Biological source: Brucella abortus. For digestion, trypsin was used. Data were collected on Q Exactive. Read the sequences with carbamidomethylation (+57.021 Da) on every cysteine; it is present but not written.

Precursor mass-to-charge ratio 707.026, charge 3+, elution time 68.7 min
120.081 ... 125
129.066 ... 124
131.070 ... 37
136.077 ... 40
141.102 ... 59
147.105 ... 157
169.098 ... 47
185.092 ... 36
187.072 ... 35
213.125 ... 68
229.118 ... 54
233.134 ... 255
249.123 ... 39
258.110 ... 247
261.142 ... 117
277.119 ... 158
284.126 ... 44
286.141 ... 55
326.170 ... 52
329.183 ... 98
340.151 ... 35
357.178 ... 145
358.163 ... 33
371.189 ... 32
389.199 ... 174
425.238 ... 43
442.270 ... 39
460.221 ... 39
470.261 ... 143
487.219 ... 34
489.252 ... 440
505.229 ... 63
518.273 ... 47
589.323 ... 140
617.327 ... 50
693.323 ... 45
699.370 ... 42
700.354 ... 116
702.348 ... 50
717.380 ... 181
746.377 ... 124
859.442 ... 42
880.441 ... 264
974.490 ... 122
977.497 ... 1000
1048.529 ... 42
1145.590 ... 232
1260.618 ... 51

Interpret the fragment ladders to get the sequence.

The precursor ion at m/z 707.026 carries charge 3+, so its neutral mass is 2118.056 Da.

Take water plus a proton (19.018) as the start and read the y series from the C-terminus:
y? 518.273: +499.255 = an unresolved gap
y? 589.323: +71.050 = A
y? 717.380: +128.057 = Q
y? 880.441: +163.061 = Y
y? 977.497: +97.056 = P
y? 1048.529: +71.032 = A
y? 1145.590: +97.061 = P
y? 1260.618: +115.028 = D
Subtracting the last y ion from MH+: 858.45 = an unresolved gap

b fragments, read from the N-terminus, starting with one proton (1.007):
b? 129.066: +128.059 = a mass that would fit Q, or A + G
b? 258.110: +129.044 = E
b? 357.178: +99.068 = V
b? 470.261: +113.083 = L/I
b? 617.327: +147.066 = F
b? 746.377: +129.050 = E
b? 859.442: +113.065 = L/I

Combined: <gap 128.059>EVLFELDPAPYQA<gap 499.255>. These steps give only the mass of each gap. Mass does not tell L from I, so L stands for either.

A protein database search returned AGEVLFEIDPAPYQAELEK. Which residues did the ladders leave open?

The gap of 128.059 is AG, calculated 128.059.
The gap of 499.255 is ELEK, calculated 499.264.
Total: 2118.052 Da calculated, 2118.056 Da from the precursor.

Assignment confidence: secure
Interpreted peaks:
120.081,imm. F
129.066,b2
136.077,imm. Y
141.102,int(PA-CO)
169.098,int(PA)
187.072,int(GE)
229.118,int(EV)
249.123,int(FE-CO)
258.110,b3
277.119,int(FE)
284.126,int(DPA)
286.141,int(GEV)
326.170,int(IDP)
329.183,a4
340.151,int(EID-H2O)
357.178,b4
358.163,int(EID)
442.270,a5
460.221,int(APYQ)
470.261,b5
489.252,y8++
505.229,int(FEID)
518.273,y4
589.323,y5
617.327,b6
699.370,y6-H2O
700.354,y6-NH3
702.348,int(PYQAEL)
717.380,y6
746.377,b7
859.442,b8
880.441,y7
974.490,b9
977.497,y8
1048.529,y9
1145.590,y10
1260.618,y11